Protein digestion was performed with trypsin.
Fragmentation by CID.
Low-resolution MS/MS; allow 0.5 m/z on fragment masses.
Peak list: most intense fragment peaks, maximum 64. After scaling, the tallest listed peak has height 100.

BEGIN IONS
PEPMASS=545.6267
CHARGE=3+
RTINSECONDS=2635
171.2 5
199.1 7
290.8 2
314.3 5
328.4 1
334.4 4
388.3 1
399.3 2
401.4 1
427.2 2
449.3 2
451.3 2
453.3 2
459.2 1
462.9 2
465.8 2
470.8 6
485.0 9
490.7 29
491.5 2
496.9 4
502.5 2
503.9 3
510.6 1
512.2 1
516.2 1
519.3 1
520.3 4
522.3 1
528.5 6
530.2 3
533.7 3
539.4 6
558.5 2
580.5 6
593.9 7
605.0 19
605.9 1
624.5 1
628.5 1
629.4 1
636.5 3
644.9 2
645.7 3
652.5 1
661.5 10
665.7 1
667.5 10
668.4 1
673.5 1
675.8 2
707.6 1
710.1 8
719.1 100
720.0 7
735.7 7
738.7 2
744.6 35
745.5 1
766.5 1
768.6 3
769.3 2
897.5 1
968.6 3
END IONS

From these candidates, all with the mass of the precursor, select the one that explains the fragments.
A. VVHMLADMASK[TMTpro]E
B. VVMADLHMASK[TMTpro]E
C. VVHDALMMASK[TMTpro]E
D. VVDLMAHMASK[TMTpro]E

Choice D, VVDLMAHMASK[TMTpro]E. Ion types: b and y; matched: 15 for A, 19 for B, 17 for C and 23 for D.

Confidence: 99%
Fragment assignments: 171.2 (a2), 199.1 (b2), 314.3 (b3), 334.4 (y3++), 427.2 (b4), 485.0 (b9++), 490.7 (b11-H2O+++), 503.9 (y6++), 528.5 (b10++), 539.4 (y7++), 580.5 (y2), 605.0 (y8++), 661.5 (y9++), 667.5 (y3), 668.4 (y3 M+1), 710.1 (y10-H2O++), 719.1 (y10++), 744.6 (b11++), 768.6 (y11++), 968.6 (b9)